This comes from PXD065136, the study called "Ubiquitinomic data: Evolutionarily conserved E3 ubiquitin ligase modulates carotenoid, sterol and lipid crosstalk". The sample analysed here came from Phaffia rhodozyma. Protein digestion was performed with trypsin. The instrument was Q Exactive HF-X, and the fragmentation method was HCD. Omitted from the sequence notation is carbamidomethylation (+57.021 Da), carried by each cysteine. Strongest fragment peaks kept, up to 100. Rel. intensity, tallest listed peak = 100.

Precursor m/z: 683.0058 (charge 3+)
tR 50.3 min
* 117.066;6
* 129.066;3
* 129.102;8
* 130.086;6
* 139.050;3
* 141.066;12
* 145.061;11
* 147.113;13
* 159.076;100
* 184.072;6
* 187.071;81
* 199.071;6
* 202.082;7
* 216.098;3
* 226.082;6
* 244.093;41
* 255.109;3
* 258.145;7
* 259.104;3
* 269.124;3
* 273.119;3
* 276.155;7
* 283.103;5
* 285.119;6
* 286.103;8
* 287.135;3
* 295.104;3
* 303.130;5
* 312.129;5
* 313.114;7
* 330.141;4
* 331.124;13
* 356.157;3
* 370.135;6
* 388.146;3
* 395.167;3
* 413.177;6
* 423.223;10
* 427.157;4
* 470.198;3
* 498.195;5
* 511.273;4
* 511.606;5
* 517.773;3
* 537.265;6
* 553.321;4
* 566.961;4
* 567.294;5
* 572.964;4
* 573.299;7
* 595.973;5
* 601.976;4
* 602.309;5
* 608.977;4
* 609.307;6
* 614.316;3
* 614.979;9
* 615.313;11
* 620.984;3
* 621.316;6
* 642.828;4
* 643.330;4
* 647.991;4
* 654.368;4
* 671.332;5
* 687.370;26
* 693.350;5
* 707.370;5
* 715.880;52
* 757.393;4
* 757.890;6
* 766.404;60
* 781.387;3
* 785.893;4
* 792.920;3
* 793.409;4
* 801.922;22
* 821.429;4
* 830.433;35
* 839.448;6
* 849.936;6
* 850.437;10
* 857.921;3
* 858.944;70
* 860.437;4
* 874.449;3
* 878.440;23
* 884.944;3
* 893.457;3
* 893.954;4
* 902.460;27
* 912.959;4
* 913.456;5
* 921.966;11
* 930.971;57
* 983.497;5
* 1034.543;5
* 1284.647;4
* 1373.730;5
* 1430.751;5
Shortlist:
1) DAGSGGATGPK[GG]RPPFNFEK (prob. 99%)
Mods: a diglycine remnant of ubiquitin on K11; Elemental formula: C89H135N27O29; Theoretical neutral mass: 2045.9919 Da; Cleavages seen: 15 of 18; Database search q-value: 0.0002; From protein: Cytosolic sorting protein GGA2/TOM1 (A0A0F7SUZ4); Observed mass: 2045.996 Da; Order not fixed by the main ion series: D1-A2, P10-K11, P14-F15
Peaks accounted for: y1+ = 147.113; y2+ = 276.155; y3+ = 423.223; y4+ = 537.265; y6+ = 781.387; y7+ = 878.440; y8+ = 1034.543; y8++ = 517.773; y10+ = 1373.730; y10++ = 687.370; y11+ = 1430.751; y11++ = 715.880; y12++ = 766.404; y13++ = 801.922; y14++ = 830.433; y15++ = 858.944; y16++ = 902.460; y16+++ = 601.976; y17++ = 930.971; y17+++ = 620.984; b2+ = 187.071; b3+ = 244.093; b4+ = 331.124; b5+ = 388.146; y1-H2O+ = 129.102; y1-NH3+ = 130.086; y2-H2O+ = 258.145; y7-H2O+ = 860.437; y11-NH3++ = 707.370; y12-H2O++ = 757.393; y12-NH3++ = 757.890; y13-H2O++ = 792.920; y13-NH3++ = 793.409; y14-H2O++ = 821.429; y15-H2O++ = 849.936; y15-NH3++ = 850.437; y16-H2O++ = 893.457; y16-NH3++ = 893.954; y17-H2O++ = 921.966; b3-H2O+ = 226.082; b4-H2O+ = 313.114; b5-H2O+ = 370.135; b6-H2O+ = 427.157; b7-H2O+ = 498.195; a2+ = 159.076; a3+ = 216.098; a4+ = 303.130; int. GS-CO = 117.066; int. AG = 129.066; int. GS = 145.061; int. GSG-H2O = 184.072; int. GSG = 202.082; int. GSGG = 259.104; int. AGSG = 273.119; int. GGAT = 287.135; int. GPK[GG]R = 553.321; y16+++ isotope = 602.309; y17+++ isotope = 621.316